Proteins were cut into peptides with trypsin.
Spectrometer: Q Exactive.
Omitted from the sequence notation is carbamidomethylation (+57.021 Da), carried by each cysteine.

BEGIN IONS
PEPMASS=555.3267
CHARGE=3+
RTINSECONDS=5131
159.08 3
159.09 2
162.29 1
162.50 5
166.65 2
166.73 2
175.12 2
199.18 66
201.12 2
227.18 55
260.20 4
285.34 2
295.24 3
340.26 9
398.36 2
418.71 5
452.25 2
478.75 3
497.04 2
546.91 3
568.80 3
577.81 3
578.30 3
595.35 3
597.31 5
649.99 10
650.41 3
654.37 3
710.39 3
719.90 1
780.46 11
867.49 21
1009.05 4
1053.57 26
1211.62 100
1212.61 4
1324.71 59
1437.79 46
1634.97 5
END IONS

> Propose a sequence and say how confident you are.
LLLLGTGESGKSTFIK
Estimated probability: 99%

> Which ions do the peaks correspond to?
y2 = 260.20; y5 = 595.35; y7 = 780.46; y8 = 867.49; y10 = 1053.57; y11²⁺ = 577.81; y12 = 1211.62; y13 = 1324.71; y14 = 1437.79; b2 = 227.18; b3 = 340.26; y11-H2O²⁺ = 568.80; y12-H2O²⁺ = 597.31; a2 = 199.18; internal-GT = 159.08